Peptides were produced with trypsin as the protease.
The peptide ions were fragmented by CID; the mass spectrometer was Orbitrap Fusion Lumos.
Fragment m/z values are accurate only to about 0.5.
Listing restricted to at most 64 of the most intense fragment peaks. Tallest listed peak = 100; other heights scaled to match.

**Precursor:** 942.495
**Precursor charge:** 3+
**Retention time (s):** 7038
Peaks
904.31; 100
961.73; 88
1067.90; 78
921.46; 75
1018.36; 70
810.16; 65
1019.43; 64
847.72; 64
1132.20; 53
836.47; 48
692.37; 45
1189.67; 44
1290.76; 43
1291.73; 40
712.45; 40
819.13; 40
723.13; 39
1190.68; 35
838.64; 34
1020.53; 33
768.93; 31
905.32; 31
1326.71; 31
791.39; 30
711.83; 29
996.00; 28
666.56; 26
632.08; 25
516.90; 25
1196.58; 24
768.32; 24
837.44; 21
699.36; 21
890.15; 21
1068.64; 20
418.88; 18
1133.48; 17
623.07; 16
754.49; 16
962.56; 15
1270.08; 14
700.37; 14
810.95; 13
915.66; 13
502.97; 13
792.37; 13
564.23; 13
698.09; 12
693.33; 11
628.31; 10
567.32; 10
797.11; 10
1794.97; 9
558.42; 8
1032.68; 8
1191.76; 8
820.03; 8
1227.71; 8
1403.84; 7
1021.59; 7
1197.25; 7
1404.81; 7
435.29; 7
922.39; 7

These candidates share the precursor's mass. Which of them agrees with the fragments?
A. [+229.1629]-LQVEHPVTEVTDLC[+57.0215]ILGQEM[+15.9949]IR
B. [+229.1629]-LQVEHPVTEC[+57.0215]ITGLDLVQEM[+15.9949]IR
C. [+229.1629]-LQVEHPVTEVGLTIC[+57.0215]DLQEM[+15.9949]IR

B.

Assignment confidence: 0.99
Matched peaks: 418.88 b5++ | 435.29 y3 | 516.90 b7++ | 564.23 y4 | 632.08 b9++ | 692.37 y5 | 693.33 y5 isotope | 699.36 b4 | 711.83 b10++ | 768.32 b11++ | 791.39 y6 | 792.37 y6 isotope | 810.16 b12-H2O++ | 819.13 b12++ | 836.47 b5 | 837.44 b5 isotope | 847.72 b13++ | 904.31 y7 or b14++ | 961.73 b15++ | 1018.36 b16++ | 1032.68 b7 | 1067.90 b17++ | 1133.48 b8 | 1189.67 y10 | 1190.68 y10 isotope | 1196.58 b19++ | 1270.08 b20++ | 1290.76 y11 | 1291.73 y11 isotope | 1403.84 y12